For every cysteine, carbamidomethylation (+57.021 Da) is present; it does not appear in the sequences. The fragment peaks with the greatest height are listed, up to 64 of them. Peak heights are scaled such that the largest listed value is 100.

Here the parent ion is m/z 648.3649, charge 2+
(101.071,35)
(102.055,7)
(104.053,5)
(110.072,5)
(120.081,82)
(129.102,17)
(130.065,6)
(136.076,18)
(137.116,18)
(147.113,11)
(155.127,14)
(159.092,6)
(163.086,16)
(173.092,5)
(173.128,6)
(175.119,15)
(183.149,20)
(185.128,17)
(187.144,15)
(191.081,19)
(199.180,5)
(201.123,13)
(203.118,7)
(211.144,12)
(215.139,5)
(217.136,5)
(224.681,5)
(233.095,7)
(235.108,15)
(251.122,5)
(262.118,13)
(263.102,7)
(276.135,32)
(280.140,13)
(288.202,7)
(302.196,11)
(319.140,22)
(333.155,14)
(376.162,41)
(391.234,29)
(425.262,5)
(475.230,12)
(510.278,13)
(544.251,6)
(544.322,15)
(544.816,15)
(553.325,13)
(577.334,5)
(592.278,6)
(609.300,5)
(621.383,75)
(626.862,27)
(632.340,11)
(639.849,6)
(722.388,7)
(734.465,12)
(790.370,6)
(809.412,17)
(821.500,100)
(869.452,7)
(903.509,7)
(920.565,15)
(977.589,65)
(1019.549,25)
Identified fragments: [(175.119, "y1"), (288.202, "y2"), (425.262, "y3"), (621.383, "y5"), (734.465, "y6"), (821.500, "y7"), (920.565, "y8"), (977.589, "y9"), (553.325, "y10++"), (191.081, "b1"), (319.140, "b2"), (376.162, "b3"), (475.230, "b4"), (544.322, "y10-H2O++"), (544.816, "y10-NH3++"), (544.251, "b5-H2O"), (163.086, "a1"), (639.849, "precursor-NH3++"), (173.128, "int. SL-CO"), (183.149, "int. LP-CO"), (201.123, "int. SL"), (211.144, "int. LP"), (101.071, "immonium Q"), (110.072, "immonium H"), (120.081, "immonium F")]
Top hit: [+43.0058]-FQGVSLPVHLR 99%
Calculated mass: 1294.7146 Da
Share of listed intensity explained: 59%
Bonds covered: 9 of 10
Residues whose order the peaks leave open: P7-V8

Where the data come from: Taxon: Homo sapiens. The protease used was trypsin. Fragmentation | HCD.